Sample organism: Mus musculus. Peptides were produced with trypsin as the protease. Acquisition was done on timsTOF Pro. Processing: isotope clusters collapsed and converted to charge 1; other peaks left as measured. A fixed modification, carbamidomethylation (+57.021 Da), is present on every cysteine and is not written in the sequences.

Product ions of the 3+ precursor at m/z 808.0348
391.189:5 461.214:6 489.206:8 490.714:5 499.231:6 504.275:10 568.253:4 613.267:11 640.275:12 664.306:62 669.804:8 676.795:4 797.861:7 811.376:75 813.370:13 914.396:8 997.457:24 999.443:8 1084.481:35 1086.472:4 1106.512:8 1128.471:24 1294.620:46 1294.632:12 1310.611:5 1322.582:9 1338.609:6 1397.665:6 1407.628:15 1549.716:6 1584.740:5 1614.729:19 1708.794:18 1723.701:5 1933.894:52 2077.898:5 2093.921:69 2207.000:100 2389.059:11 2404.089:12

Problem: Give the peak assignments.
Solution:
391.189  y3 +SER
504.275  y4 +L
664.306  y5 +C
811.376  y6 +F
997.457  y7 +W
499.231  y7^2+
1084.481  y8 +S
1294.620  y10 +PL
1933.894  y15
2093.921  y16 +C
2207.000  y17 +L
489.206  b4
999.443  b8
1128.471  b9 +E
613.267  b10^2+ +P
1338.609  b11 +L
669.804  b11^2+
490.714  y7-17^2+
568.253  b5-18
1407.628  b12-18
797.861  b13-17^2+
461.214  a4
1310.611  a11
640.275  int(PEHFE)

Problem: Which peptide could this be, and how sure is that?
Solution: SQLCPEHFEPLSWFCLSER
How sure: 0.99

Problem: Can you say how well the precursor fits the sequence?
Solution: Calculation gives m/z 808.0367, hence an error of -2.3 ppm.

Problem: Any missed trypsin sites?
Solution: No missed sites.

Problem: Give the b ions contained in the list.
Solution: b4, b8, b9, b10 and b11.